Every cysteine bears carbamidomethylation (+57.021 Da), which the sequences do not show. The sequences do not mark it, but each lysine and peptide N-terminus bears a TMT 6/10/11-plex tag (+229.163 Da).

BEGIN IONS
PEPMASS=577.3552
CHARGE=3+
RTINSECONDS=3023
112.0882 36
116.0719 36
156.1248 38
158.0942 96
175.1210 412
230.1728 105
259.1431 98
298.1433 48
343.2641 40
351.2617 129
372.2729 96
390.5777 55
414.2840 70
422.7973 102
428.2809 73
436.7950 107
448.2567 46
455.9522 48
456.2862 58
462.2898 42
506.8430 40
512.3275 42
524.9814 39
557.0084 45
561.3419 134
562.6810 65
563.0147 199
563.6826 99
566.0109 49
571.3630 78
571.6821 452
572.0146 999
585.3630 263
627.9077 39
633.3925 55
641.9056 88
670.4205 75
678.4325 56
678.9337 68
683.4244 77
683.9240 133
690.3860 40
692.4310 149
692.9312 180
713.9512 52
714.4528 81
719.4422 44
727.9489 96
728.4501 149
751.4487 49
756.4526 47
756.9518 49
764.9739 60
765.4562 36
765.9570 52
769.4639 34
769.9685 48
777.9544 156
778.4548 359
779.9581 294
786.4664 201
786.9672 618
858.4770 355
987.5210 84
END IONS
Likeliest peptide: KREPAEITATR
Posterior probability: 99%
Modifications: only the fixed ones
Error: +10.7 ppm
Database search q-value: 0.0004
Neutral mass: 1729.044 Da
Stretches of unproven order: K1-R2, P4-A5
What each peak is: p-NH3+++ 571.6821, y1 175.1210, y8 858.4770, b6++ 585.3630, b8++ isotope 692.9312, b9++ isotope 728.4501, b8++ 692.4310, y5 561.3419, b3++ 436.7950, cleaved tag 230.1728, y2-NH3 259.1431, y1-NH3 158.0942, b2++ 372.2729, b9++ 727.9489, b7++ 641.9056, y9 987.5210, b8-H2O++ 683.4244, b3-NH3++ 428.2809, b7-NH3++ 633.3925, internal EPA 298.1433, b10-H2O++ isotope 769.9685, y4 448.2567, b9-NH3++ 719.4422, b5-NH3++ 512.3275, y6 690.3860, R-NH3 immonium 112.0882, b10-H2O++ 769.4639

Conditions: The origin of the sample is Desulfitobacterium hafniense DCB-2. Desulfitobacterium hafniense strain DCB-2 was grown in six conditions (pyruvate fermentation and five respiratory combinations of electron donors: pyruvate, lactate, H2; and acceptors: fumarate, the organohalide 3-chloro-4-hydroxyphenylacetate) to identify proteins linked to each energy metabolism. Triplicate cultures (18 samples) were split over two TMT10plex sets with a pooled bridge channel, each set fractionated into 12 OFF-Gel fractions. Experimental condition: strain: DCB-2; material: cells; extract: OFF-Gel peptide fraction; fraction: 12. Proteolysis was carried out with trypsin. For these measurements the instrument was Orbitrap Fusion Lumos and fragmentation was done by HCD.